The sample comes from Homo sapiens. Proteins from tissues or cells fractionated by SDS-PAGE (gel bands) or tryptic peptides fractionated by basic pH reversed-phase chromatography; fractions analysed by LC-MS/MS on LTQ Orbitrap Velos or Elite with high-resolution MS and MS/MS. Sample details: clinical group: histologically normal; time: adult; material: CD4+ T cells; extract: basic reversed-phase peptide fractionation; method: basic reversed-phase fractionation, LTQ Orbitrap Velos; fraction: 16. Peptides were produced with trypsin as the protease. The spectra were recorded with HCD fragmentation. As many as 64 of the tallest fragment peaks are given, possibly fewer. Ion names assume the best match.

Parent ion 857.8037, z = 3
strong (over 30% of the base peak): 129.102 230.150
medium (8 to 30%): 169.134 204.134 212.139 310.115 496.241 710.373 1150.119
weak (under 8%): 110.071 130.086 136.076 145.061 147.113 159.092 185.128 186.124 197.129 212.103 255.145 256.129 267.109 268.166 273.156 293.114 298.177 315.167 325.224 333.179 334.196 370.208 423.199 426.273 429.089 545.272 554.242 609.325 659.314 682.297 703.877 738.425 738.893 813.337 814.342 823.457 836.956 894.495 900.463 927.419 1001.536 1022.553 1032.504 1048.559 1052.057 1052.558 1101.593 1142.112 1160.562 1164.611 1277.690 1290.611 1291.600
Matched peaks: 147.113: y1, 204.134: y2, 333.179: y3, 496.241: y4, 609.325: y5, 710.373: y6, 823.457: y7, 894.495: y8, 1022.553: y9, 1001.536: y18(2+), 1052.057: y19(2+), 1101.593: y20(2+), 1150.119: y21(2+), 145.061: b1, 273.156: b2, 370.208: b3, 129.102: y1-H2O, 130.086: y1-NH3, 186.124: y2-H2O, 315.167: y3-H2O, 255.145: b2-H2O, 256.129: b2-NH3, 298.177: internal PVT, 325.224: internal KPV, 426.273: internal KPVT, 136.076: Y immonium, 1052.558: y19(2+) M+1
What it could be:
- (carb)-TKPVTGNLRPEEALQALTIYEGK (prob. 99%)
Precursor mass error: +7.3 ppm
From protein: Cytoplasmic dynein 1 heavy chain 1 (DYNC1H1, Q14204)
Organism: Homo sapiens
Measured neutral mass: 2570.389 Da